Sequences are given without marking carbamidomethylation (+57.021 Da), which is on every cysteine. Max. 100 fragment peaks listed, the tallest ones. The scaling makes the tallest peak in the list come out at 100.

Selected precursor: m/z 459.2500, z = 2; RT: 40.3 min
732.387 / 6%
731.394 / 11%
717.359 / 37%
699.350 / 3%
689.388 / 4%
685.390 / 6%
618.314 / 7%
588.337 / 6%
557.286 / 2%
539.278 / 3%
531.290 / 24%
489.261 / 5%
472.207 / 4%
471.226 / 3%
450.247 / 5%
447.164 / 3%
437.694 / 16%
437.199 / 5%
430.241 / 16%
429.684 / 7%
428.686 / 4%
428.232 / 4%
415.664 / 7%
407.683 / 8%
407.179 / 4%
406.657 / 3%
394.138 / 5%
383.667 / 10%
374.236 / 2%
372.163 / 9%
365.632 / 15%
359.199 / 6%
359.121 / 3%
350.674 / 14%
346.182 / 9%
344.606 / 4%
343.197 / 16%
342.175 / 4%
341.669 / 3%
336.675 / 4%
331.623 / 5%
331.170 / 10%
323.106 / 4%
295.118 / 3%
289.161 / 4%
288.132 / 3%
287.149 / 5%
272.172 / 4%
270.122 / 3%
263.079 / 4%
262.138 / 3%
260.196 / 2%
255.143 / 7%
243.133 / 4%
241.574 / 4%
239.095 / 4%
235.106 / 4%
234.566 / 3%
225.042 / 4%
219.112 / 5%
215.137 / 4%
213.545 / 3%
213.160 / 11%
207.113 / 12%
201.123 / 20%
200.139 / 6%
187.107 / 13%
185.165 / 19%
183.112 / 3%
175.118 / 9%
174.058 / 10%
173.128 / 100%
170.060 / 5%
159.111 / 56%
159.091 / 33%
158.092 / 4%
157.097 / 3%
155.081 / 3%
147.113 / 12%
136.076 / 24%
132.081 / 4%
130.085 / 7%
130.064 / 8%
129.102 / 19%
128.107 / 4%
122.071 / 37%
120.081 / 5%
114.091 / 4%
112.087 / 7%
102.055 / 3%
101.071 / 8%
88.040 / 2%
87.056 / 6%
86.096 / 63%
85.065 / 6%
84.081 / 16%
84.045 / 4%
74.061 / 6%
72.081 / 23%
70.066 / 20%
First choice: SVIEDNIK
Match confidence: confident, 99%
Mods: none
Calculated mass: 916.4866 Da
Explained intensity: 26%
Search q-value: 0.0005
Source protein: Uncharacterized protein YJR142W (YJR142W, P47173)
Location: 221-228
Taxon: Saccharomyces cerevisiae
Order not fixed by the main ion series: S1-V2
Ion assignments: 72.081: immonium V | 84.045: immonium E-H2O | 84.081: immonium K-NH3 | 86.096: immonium L/I | 87.056: immonium N | 88.040: immonium D | 102.055: immonium E | 129.102: y1-H2O | 130.085: y1-NH3 | 147.113: y1 | 159.111: a2 | 187.107: b2 | 260.196: y2 | 359.121: internal EDN | 374.236: y3 | 450.247: p-H2O^2+ | 489.261: y4 | 618.314: y5 | 731.394: y6

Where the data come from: Sample: Saccharomyces cerevisiae. Benchmark study testing how statistical analysis affects the detection of differentially abundant proteins in label-free LC-MS/MS. Four samples with a constant yeast tryptic digest background were spiked with six proteins at different known amounts, and each sample was analysed in three acquisitions. This project holds the OpenMS analysis exported to mzTab. Experimental condition: strain: S288c (ATCC 204508); material: tryptic digest of whole cells with spiked-in protein digests; spike-in mixture: sample 1. Enzyme used for proteolysis: trypsin. Spectra were recorded on Q Exactive using HCD fragmentation.